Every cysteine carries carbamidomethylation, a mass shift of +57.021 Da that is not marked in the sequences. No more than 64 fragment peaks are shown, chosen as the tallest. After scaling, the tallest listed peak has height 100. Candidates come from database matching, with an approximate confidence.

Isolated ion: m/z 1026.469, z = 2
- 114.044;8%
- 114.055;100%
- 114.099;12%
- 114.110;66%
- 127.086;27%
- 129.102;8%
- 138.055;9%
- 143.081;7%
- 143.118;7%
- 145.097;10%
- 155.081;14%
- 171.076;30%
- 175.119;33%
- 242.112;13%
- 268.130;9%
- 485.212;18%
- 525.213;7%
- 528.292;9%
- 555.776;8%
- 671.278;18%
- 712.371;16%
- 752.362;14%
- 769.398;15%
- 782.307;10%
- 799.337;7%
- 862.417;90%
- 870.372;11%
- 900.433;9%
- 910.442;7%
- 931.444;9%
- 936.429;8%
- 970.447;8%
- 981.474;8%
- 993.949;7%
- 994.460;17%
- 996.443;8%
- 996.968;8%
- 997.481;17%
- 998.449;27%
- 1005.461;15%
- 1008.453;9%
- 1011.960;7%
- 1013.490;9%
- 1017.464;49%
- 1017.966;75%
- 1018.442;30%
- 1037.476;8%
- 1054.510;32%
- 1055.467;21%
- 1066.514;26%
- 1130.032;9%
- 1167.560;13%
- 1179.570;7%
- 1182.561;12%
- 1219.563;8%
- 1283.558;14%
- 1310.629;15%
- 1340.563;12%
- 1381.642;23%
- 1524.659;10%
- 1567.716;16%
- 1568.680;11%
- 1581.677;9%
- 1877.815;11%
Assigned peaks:
862.417	y19²⁺
1017.966	prec-NH3²⁺
1017.464	prec-H2O²⁺
175.119	y1
1054.510	y12
127.086	int(GP-CO)
1381.642	y16
1055.467	b11
671.278	b6
485.212	b4
997.481	y11
1567.716	y18
712.371	y8
1310.629	y15
769.398	y9
1283.558	b13
752.362	y9-NH3
155.081	int(GP)
242.112	int(GPS)
1340.563	b14
1182.561	y13
1877.815	b21
870.372	b9
1524.659	b16
782.307	b8-NH3
1581.677	b17
528.292	y6
900.433	y10
1037.476	y12-NH3
525.213	b5-NH3
799.337	b8
Proposed sequence: (+27.99)-QGDRGEAGAQGPMGPSGPAGAR
Probability: 80%
Close rivals: something unlisted, probability 20%
Precursor neutral mass: 2050.923 Da

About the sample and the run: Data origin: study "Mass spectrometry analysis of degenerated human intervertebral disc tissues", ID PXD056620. The biological material was derived from Homo sapiens. Sample conditions: material: intervertebral disc; clinical group: degenerative disc disease. Proteins were proteolysed with trypsin. Fragmentation: HCD; instrument: Q Exactive HF.